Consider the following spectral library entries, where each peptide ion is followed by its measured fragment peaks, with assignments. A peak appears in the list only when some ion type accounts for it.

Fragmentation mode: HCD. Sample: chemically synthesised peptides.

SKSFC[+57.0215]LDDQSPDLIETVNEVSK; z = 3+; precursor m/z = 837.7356
129.102 11 y1-H2O
147.113 3 y1
185.092 4 internal SP
213.087 25 internal PD
216.134 8 b2
234.144 12 y2
243.135 4 internal IE
244.092 6 internal DQ
300.119 6 internal SPD
326.171 17 internal PDL
333.212 7 y3
343.159 5 internal VNE
395.139 3 internal SFC[+57.0215]
413.201 4 internal SPDL
439.257 5 internal PDLI
444.212 3 internal ETVN
446.150 5 internal DDQS
450.234 4 b4
462.257 4 y4
568.298 4 internal PDLIE
575.745 3 b10-H2O++
576.301 20 y5
584.749 7 b10++
610.265 7 b5
663.352 5 y12-H2O++
672.356 27 y12++
675.366 18 y6
681.786 5 b12-H2O++
690.788 15 b12++
715.868 3 y13++
723.348 10 b6
738.326 7 b13-H2O++
747.331 11 b13++
776.414 46 y7
803.878 4 b14++
887.446 14 y8-H2O
905.456 100 y8
953.403 10 b8
1000.528 3 y9-H2O
1018.540 42 y9
1081.459 13 b9
1131.627 8 y10
1150.482 8 b10-H2O
1168.492 29 b10
1246.651 8 y11
1343.704 22 y12
1380.576 13 b12
1430.727 3 y13
1493.664 11 b13
ID confidence: near certain

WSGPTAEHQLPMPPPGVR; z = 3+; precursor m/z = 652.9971
159.092 45 Imm-W
175.119 6 y1
183.149 6 internal LP-CO
201.104 8 internal PM-CO
211.143 6 internal LP
229.099 9 internal PM
246.124 10 a2
274.118 17 b2
311.687 73 y6++
313.129 6 b3-H2O
425.733 15 y8++
428.262 8 y4
489.210 14 b9-NH3++
497.724 9 b9++
525.315 22 y5
545.754 10 b10-NH3++
554.264 10 b10++
594.281 8 b11-NH3++
602.788 11 b11++
622.368 100 y6
646.996 6 precursor-H2O+++
647.322 19 precursor-NH3+++
668.317 6 b12++
753.408 12 y7
765.395 7 y14++
813.927 15 y15++
833.427 7 y8-NH3
842.435 64 y16++
842.936 75 y16++ isotope
850.461 97 y8
877.441 8 y17-NH3++
885.952 58 y17++
963.557 11 y9
977.421 10 b9-NH3
994.448 6 b9
1090.494 15 b10-NH3
1107.526 20 b10
1318.607 5 b12-NH3
1335.625 7 b12
1336.622 8 b12 isotope
ID confidence: near certain

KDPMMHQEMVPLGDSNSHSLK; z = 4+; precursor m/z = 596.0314
129.102 26 y1-H2O
147.113 8 y1
183.149 12 internal PL-CO
211.144 7 internal PL
226.119 11 b2-H2O
227.102 6 b2-NH3
244.129 12 b2
347.229 6 y3
383.193 11 internal PLGD
385.534 7 y11+++
386.700 14 y7++
434.695 10 b7++
444.215 6 y8++
472.724 14 y9++
484.288 6 y4
499.214 15 b8++
564.734 36 b9++
568.787 8 y11-H2O++
571.319 10 y5
577.793 82 y11++
591.534 18 precursor-H2O++++
591.776 85 precursor-NH3++++
592.025 70 precursor-NH3++++ isotope
605.756 13 b10-NH3++
614.269 100 b10++
627.328 8 y12++
662.794 9 b11++
685.362 10 y6
713.332 36 y19+++
719.340 7 b12++
740.324 11 b6
751.676 18 y20+++
772.392 13 y7
805.358 10 b14++
887.420 11 y8
944.443 44 y9
1057.532 7 y10
1154.579 22 y11
1227.536 10 b10
ID confidence: near certain